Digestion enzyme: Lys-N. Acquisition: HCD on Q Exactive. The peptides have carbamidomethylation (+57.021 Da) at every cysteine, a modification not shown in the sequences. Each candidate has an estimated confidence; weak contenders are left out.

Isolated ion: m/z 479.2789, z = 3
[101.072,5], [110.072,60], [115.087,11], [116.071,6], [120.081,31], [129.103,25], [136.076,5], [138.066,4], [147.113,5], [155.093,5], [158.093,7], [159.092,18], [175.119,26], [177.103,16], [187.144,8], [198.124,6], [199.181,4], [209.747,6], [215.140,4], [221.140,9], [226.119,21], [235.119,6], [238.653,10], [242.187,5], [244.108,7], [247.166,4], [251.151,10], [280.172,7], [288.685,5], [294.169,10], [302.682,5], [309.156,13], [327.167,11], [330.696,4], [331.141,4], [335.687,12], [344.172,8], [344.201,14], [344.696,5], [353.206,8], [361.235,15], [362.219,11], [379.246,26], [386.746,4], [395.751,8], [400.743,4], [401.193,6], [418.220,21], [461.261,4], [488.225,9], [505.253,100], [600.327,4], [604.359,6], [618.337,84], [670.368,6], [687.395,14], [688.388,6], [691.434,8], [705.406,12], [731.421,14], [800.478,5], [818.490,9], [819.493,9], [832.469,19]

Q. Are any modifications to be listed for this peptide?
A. No, none to report.

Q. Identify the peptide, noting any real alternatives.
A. {"KLHPQTIISGWR": "very strong, 99%"}

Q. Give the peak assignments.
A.
101.07 immonium Q
110.07 immonium H
158.09 y1-NH3
159.09 immonium W
175.12 y1
187.14 internal TI-CO
198.12 internal PQ-CO
215.14 internal TI
226.12 internal PQ
235.12 internal HP
238.65 b4++
242.19 b2
244.11 internal GW
251.15 internal LH
294.17 b5-NH3++
302.68 b5++
309.16 internal PQT-H2O
327.17 internal PQT
331.14 internal SGW
344.17 y2-NH3
344.20 b6-H2O++
344.70 b6-NH3++
353.21 b6++
361.24 b3-H2O
362.22 b3-NH3
379.25 b3
400.74 b7-H2O++
401.19 y3-NH3
418.22 y3
488.23 y4-NH3
505.25 y4
600.33 y5-H2O
604.36 b5
618.34 y5
687.40 b6-H2O
705.41 b6
731.42 y6
800.48 b7-H2O
818.49 b7
819.49 b7 M+1
832.47 y7

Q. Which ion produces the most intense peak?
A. At m/z 505.253 the ion is y4, which denotes the last 4 residues (SGWR), charge 1+.

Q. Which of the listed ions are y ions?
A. y1, y3, y4, y5, y6 and y7.